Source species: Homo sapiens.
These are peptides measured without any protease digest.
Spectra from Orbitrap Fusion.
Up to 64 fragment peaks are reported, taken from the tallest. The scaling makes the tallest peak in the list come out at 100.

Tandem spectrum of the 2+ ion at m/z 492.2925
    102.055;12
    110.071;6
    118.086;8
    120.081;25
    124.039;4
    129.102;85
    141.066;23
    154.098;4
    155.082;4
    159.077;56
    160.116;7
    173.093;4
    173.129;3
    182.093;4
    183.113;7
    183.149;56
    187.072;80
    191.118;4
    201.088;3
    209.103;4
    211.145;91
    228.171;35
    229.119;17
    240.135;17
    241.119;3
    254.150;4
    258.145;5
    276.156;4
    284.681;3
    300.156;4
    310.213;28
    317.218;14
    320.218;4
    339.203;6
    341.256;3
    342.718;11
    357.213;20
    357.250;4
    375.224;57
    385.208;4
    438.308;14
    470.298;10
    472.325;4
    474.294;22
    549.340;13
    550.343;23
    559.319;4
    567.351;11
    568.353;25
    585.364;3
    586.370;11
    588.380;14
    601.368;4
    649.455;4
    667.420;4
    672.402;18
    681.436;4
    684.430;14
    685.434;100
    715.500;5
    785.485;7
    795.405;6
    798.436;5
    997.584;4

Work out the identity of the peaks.
b2 187.072; y3 375.224; a2 159.077; int. PLV 310.213; y4 474.294; y3-H2O 357.213; y2-H2O 229.119; int. PLVK 438.308; y6 684.430; immonium E 102.055; y6^2 342.718; int. PLVKE 567.351; int. LVKE 470.298; y1 118.086; b3 300.156; int. LVK 341.256

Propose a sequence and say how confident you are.
GELPLVKEV (secure)

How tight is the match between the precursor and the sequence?
Expected m/z 492.2922; deviation +0.6 ppm.